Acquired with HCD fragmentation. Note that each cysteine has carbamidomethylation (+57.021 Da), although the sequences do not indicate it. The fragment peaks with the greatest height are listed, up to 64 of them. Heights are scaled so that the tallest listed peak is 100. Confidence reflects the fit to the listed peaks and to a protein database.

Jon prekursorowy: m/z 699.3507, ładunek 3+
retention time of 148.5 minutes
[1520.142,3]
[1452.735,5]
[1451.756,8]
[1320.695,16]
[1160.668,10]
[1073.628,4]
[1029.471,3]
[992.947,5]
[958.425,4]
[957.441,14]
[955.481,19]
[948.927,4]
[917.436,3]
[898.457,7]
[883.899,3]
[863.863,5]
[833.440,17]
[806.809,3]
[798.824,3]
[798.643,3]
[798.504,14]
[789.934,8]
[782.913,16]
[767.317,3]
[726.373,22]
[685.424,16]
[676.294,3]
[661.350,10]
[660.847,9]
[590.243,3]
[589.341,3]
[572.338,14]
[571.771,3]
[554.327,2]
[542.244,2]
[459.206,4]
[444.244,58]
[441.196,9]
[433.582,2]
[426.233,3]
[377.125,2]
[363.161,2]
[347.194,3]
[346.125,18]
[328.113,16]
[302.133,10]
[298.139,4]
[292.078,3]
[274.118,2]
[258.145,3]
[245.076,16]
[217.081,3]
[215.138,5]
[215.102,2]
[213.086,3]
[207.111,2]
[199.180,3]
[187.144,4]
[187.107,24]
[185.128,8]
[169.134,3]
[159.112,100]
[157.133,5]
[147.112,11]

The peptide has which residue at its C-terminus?
That is lysine (K).

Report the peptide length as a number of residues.
A total of 18 residues.

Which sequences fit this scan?
SVDETLMCSFQILKPAEK
Estimated confidence: confident

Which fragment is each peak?
mz,ion
147.112,y1
159.112,a2
187.107,b2
187.144,internal TL-28
215.102,internal VD
215.138,internal TL
217.081,internal DE-28
245.076,internal DE
258.145,y2-18
292.078,internal MC
298.139,internal PAE
302.133,b3
328.113,internal DET-18
346.125,internal DET
347.194,y3
426.233,y4-18
444.244,y4
459.206,internal DETL
554.327,y5-18
572.338,y5
660.847,y11^2
661.350,y11^2+i
685.424,y6
726.373,y12^2
782.913,y13^2
798.504,y7
833.440,y14^2
955.481,y16^2
1073.628,y9
1160.668,y10
1320.695,y11
1451.756,y12

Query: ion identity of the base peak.
The peak at m/z 159.112 comes from a2, that is, the first 2 residues (SV), charge 1+, minus CO.

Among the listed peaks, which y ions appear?
y1, y3, y4, y5, y6, y7, y9, y10, y11, y12, y13, y14 and y16.

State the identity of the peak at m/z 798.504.
m/z 798.504 = y7; the last 7 residues (ILKPAEK), charge 1+.